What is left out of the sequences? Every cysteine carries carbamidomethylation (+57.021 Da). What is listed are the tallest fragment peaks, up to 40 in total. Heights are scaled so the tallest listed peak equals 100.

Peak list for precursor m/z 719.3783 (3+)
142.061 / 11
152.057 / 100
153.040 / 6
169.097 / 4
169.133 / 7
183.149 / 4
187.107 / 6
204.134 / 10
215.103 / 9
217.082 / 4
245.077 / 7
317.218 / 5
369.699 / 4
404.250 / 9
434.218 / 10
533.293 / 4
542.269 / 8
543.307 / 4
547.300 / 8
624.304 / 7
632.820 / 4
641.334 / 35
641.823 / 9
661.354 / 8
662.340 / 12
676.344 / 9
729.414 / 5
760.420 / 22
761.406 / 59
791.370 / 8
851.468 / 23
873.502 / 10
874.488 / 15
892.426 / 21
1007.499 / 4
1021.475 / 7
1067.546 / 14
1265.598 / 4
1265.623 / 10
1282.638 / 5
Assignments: y2 at 204.13 | y3 at 317.22 | y4 at 404.25 | y5 at 533.29 | y6 at 662.34 | y7 at 761.41 | y8 at 874.49 | b2 at 215.10 | b5 at 542.27 | b6 at 641.33 | b7 2+ at 369.70 | b8 at 851.47 | b10 at 1067.55 | b12 at 1282.64 | b12 2+ at 641.82 | b6-NH3 at 624.30 | b12-NH3 at 1265.62 | b12-H2O 2+ at 632.82 | a2 at 187.11 | TD internal at 217.08
Sequences that fit:
1. VDGNRVPITDNTIVEQ(deam)SLGK (0.98)
Theoretical neutral mass: 2155.1121 Da
Error: +0.5 ppm
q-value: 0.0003
Source protein: Large ribosomal subunit protein uL30 (rpl-7, O01802)
Protein positions: 158-177

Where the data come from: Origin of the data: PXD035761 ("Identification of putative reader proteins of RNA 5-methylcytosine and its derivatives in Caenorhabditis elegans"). Species of origin: Caenorhabditis elegans. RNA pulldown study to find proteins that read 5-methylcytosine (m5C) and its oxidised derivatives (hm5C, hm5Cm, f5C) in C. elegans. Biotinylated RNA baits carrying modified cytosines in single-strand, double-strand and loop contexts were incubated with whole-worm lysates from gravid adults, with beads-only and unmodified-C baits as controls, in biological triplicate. Sample details: material: whole worm lysate, RNA bait pulldown; time: gravid adult; medium: NGM plates with E. coli HB101. Enzymatic digestion was performed using trypsin. Measured on Q Exactive. Processing: isotope clusters collapsed and converted to charge 1; other peaks left as measured.